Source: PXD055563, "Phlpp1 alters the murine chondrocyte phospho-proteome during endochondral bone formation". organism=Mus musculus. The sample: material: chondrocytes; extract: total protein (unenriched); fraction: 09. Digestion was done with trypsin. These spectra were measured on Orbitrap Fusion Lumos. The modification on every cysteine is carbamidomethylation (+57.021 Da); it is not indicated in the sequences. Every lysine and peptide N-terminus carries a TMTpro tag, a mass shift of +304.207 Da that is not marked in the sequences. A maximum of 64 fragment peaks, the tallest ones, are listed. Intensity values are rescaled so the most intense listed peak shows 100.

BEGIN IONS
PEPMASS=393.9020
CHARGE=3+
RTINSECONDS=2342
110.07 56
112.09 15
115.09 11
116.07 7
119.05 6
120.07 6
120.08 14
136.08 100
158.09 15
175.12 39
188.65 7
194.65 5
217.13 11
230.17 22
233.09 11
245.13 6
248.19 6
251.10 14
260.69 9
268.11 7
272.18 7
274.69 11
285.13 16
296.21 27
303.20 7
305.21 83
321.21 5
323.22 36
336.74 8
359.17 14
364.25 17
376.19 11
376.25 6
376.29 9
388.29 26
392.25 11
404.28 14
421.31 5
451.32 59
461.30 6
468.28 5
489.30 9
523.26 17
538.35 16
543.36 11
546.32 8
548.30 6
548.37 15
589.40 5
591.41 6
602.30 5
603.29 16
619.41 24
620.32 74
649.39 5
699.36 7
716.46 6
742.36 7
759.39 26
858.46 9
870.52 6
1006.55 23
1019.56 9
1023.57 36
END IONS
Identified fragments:
ion	m/z
imm. R-NH3	112.09
imm. F	120.08
y1-NH3	158.09
y1	175.12
y2-NH3	245.13
cleaved tag	305.21
y3-NH3	359.17
y3	376.19
a1	376.29
b1	404.28
y4	523.26
b2-NH3	543.36
y5-H2O	602.30
y5-NH3	603.29
y5	620.32
y6-NH3	759.39
Assignment: VRPFNSR (99%)
Modified residues: only the fixed ones
Elemental formula: C46[13C]7H87N15[15N]2O13
Theoretical neutral mass: 1178.6845 Da
Precursor error: -0.3 ppm
Observed mass: 1178.684 Da
Order not fixed by the main ion series: N5-S6